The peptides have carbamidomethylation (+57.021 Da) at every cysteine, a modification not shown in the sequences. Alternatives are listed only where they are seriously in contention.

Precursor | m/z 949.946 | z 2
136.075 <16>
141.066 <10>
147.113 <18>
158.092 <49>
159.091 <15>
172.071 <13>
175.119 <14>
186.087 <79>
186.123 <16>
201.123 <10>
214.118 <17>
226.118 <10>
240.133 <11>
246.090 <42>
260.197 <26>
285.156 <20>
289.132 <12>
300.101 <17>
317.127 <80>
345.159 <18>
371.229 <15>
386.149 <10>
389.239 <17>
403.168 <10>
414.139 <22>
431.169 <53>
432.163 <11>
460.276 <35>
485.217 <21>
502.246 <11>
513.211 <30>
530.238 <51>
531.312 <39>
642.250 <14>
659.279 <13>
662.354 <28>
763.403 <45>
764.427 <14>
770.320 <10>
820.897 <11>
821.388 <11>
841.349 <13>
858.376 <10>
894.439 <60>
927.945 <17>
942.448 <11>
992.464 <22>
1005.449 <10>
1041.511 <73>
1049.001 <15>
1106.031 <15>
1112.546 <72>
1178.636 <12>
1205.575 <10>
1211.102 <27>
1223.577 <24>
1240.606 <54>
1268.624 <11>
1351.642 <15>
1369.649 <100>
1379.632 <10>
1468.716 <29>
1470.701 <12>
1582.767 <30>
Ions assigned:
147.11 y1 +K
260.20 y2 +I
389.24 y3 +E
460.28 y4 +A
531.31 y5 +A
662.35 y6 +M
763.40 y7 +T
894.44 y8 +M
1041.51 y9 +F
1112.55 y10 +A
1240.61 y11 +Q
1369.65 y12 +E
1468.72 y13 +V
1582.77 y14 +N
186.09 b2 +NA
317.13 b3 +M
431.17 b4 +N
530.24 b5 +V
659.28 b6 +E
858.38 b8 +QA
1005.45 b9 +F
371.23 y3-18
1223.58 y11-17
1351.64 y12-18
300.10 b3-17
513.21 b5-17
642.25 b6-17
770.32 b7-17
841.35 b8-17
158.09 a2
289.13 a3
502.25 a5
186.12 int. NV-28
214.12 int. NV
246.09 int. MN
345.16 int. MNV
Hits:
  NAMNVEQAFMTMAAEIK, probability 99%
Mods: none | Molecular formula: C80H131N21O26S3 | Calculated mass: 1897.8736 Da | Matched intensity: 76% | Cleavages seen: 15 of 16 | Taxon: Nasonia vitripennis | Neutral mass: 1897.877 Da

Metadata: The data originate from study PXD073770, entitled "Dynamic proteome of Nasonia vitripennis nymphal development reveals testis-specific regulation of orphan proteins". The sample originates from Nasonia vitripennis. Digestion was done with trypsin. The measurements were made on Q Exactive HF.